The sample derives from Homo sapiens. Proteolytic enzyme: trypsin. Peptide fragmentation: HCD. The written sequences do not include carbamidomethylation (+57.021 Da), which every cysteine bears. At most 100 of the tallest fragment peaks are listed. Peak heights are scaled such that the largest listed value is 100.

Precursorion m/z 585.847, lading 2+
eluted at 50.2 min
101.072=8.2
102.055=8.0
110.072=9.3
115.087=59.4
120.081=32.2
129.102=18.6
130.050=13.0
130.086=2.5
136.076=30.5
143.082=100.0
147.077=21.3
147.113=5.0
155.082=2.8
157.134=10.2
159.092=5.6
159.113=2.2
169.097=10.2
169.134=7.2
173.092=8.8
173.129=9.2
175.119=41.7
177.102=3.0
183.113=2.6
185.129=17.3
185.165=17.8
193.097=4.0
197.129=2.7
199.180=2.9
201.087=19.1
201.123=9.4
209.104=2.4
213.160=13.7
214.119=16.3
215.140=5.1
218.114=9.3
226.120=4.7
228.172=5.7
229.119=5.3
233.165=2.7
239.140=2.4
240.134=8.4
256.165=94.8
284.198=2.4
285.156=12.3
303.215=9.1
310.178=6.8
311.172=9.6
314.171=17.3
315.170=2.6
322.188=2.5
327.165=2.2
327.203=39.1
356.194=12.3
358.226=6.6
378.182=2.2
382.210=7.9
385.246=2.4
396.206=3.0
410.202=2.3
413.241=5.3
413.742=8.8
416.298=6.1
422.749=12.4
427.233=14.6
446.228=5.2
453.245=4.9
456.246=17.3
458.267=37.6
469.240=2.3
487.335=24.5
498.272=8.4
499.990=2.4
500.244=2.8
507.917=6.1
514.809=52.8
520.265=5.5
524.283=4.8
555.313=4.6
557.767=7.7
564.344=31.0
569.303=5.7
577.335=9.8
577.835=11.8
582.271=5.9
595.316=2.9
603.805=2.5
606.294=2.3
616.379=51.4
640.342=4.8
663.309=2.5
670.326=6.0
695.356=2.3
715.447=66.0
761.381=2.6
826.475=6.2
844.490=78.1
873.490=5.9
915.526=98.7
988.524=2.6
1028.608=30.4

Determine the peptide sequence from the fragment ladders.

Precursor m/z = 585.847, charge = 2+, neutral mass = 1169.679 Da.

y series read C-terminus first; origin at water plus a proton (19.018):
y1 175.119: +156.101 = R
y2 303.215: +128.096 = K
y3 416.298: +113.083 = L/I
y4 487.335: +71.037 = A
y5 616.379: +129.044 = E
y6 715.447: +99.068 = V
y7 844.490: +129.043 = E
y8 915.526: +71.036 = A
y9 1028.608: +113.082 = L/I
Last y ion to MH+: 142.08 = a mass that would fit A + A

The b ladder begins at 1.007 (a proton) and is read from the N-terminus:
b? 143.082: +142.075 = a mass that would fit A + A
b? 256.165: +113.083 = L/I
b? 327.203: +71.038 = A
b? 456.246: +129.043 = E
b? 555.313: +99.067 = V

Combined: (142.075 Da)LAEVEALKR. These steps give only the mass of each gap. Mass does not tell L from I, so L stands for either.

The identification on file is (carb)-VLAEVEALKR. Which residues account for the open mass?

(carb)-V weighs 142.074, for the gap of 142.075.
Calculated mass 1169.677 Da; observed 1169.679 Da.

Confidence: firm
Fragment matches:
* 175.119 = y1
* 303.215 = y2
* 416.298 = y3
* 487.335 = y4
* 616.379 = y5
* 715.447 = y6
* 358.226 = y6 2+
* 844.490 = y7
* 422.749 = y7 2+
* 915.526 = y8
* 458.267 = y8 2+
* 1028.608 = y9
* 514.809 = y9 2+
* 143.082 = b1
* 256.165 = b2
* 327.203 = b3
* 456.246 = b4
* 555.313 = b5
* 826.475 = y7-H2O
* 413.742 = y7-H2O 2+
* 115.087 = a1
* 228.172 = a2
* 577.335 = prec-NH3 2+
* 157.134 = int(LA-CO)
* 173.092 = int(AE-CO)
* 185.129 = int(LA)
* 201.087 = int(AE)
* 201.123 = int(EV-CO)
* 229.119 = int(EV)
* 314.171 = int(LAE)
* 413.241 = int(LAEV)
* 102.055 = immonium E
* 577.835 = prec-NH3 2+ isotope